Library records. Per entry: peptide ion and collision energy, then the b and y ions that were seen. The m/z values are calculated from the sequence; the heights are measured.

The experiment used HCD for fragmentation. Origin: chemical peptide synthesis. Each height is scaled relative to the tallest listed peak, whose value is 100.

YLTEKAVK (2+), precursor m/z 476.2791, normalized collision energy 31
147.1128 11 y1
246.1812 3 y2
277.1547 18 b2
317.2183 9 y3
338.2054 6 y6++
378.2024 2 b3
394.7475 10 y7++
445.3133 11 y4
507.2449 1 b4
574.3559 10 y5
635.3399 1 b5
675.4036 100 y6
706.3770 5 b6
788.4876 22 y7
805.4454 3 b7

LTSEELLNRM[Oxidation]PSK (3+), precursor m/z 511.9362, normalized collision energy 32
147.1128 25 y1
215.1390 28 b2
331.1976 14 y3
487.7762 10 y8++
552.2975 18 y9++
616.8188 18 y10++
660.3348 100 y11++
710.8586 76 y12++
748.3770 13 y6
861.4611 10 y7

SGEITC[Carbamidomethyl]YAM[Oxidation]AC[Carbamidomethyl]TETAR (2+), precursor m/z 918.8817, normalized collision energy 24
145.0608 3 b2
175.1190 11 y1
246.1561 11 y2
274.1034 64 b3
347.2037 21 y3
387.1874 26 b4
476.2463 14 y4
488.2351 32 b5
577.2940 25 y5
648.2657 16 b6
675.2678 20 y11++
725.7916 56 y12++
737.3246 43 y6
782.3336 28 y13++
808.3618 62 y7
811.3291 23 b7
846.8549 7 y14++
882.3662 20 b8
955.3972 69 y8
1026.4343 100 y9
1029.4016 18 b9
1100.4387 12 b10
1189.4977 78 y10
1260.4694 7 b11
1349.5283 58 y11
1450.5759 51 y12

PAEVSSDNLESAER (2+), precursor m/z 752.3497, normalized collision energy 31
169.0972 42 b2
175.1190 8 y1
298.1397 93 b3
304.1616 3 y2
397.2082 28 b4
462.2307 17 y4
484.2402 10 b5
591.2733 14 y5
668.3047 3 y12++
686.2991 5 b7
704.3574 8 y6
800.3421 3 b8
818.4003 17 y7
913.4261 3 b9
933.4272 18 y8
1020.4592 38 y9
1107.4912 100 y10
1206.5597 37 y11
1335.6023 31 y12
1406.6394 15 y13

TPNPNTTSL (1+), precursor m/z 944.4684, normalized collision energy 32
199.1077 29 b2
313.1506 47 b3
524.2463 21 b5
625.2940 21 b6
632.3250 100 y6
726.3417 9 b7
746.3679 11 y7
843.4207 15 y8

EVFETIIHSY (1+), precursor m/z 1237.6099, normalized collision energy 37
182.0812 7 y1
229.1183 94 b2
269.1132 11 y2
376.1867 70 b3
406.1721 100 y3
505.2293 43 b4
519.2562 15 y4
606.2770 51 b5
719.3610 14 b6

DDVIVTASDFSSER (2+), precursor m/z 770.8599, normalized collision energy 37
175.1190 100 y1
231.0612 33 b2
330.1296 100 b3
443.2137 30 b4
478.2256 17 y4
625.2940 58 y5
827.3530 31 y7
898.3901 30 y8
999.4378 96 y9
1098.5062 43 y10
1211.5902 18 y11

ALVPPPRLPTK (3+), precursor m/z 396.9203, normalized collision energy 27
147.1128 2 y1
185.1284 34 b2
248.1605 1 y2
284.1969 3 b3
307.7029 1 y5++
345.2133 1 y3
356.2292 3 y6++
366.2318 1 b7++
381.2496 1 b4
404.7556 45 y7++
453.2820 100 y8++
458.2973 1 y4
502.8162 7 y9++
575.3552 1 b6
614.3984 1 y5
711.4512 11 y6
731.4563 1 b7
808.5040 23 y7
905.5567 1 y8

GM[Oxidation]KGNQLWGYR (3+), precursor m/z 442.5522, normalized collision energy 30
167.0832 1 b3++
175.1190 13 y1
205.0641 2 b2
291.1452 6 y4++
316.6447 6 b6++
338.1823 5 y2
373.1867 3 b7++
395.2037 50 y3
466.2263 3 b8++
504.2235 4 b5
561.2961 3 y9++
581.2831 100 y4
632.2820 21 b6
694.3671 15 y5
745.3661 5 b7

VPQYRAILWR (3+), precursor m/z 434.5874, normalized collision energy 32
175.1190 11 y1
197.1284 1 b2
237.6448 1 y3++
361.1983 4 y2
407.7560 2 y6++
474.2823 7 y3
489.2876 26 y7++
553.3169 67 y8++
587.3664 2 y4
601.8433 100 y9++
658.4035 4 y5
814.5046 1 y6